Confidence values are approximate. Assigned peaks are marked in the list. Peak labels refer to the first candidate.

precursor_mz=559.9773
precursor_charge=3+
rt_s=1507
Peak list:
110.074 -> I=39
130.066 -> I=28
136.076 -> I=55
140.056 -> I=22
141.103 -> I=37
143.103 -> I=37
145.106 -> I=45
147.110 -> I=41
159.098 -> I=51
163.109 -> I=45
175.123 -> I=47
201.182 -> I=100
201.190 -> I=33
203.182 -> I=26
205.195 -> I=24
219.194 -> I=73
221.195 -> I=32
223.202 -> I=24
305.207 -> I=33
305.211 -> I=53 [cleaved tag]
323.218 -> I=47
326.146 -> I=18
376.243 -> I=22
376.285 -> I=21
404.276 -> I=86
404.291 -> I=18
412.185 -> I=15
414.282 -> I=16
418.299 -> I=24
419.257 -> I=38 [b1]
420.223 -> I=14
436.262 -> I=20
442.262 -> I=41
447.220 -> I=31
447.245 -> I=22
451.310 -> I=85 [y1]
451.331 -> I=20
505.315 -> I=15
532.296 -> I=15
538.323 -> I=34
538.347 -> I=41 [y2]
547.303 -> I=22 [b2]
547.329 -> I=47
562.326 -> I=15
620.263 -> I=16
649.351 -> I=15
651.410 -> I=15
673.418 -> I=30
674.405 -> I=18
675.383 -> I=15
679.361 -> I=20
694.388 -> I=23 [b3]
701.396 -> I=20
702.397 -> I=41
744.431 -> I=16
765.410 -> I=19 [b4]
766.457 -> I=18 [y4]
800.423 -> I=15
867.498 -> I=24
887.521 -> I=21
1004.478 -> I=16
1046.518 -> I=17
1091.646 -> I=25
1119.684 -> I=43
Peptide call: (itraq8)-NQFAFDLSK(itraq8)
Reliability: 90%
Calculated monoisotopic mass: 1676.9347 Da
Explained intensity: 15%
Backbone bonds with an ion: 7 of 8
Protein: Leucine-rich repeat-containing N-terminal plant-type domain-containing protein (Ahy_A06g026677, A0A445CLA4)
Order not fixed by the main ion series: D6-L7

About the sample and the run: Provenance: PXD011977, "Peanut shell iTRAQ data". Organism: Arachis hypogaea. Experimental condition: run type: fraction series; material: shell; extract: high-pH reversed-phase peptide fraction; itraq channels: mixed treatment conditions. Protein digestion was performed with trypsin. Tandem mass spectra were obtained on TripleTOF 5600.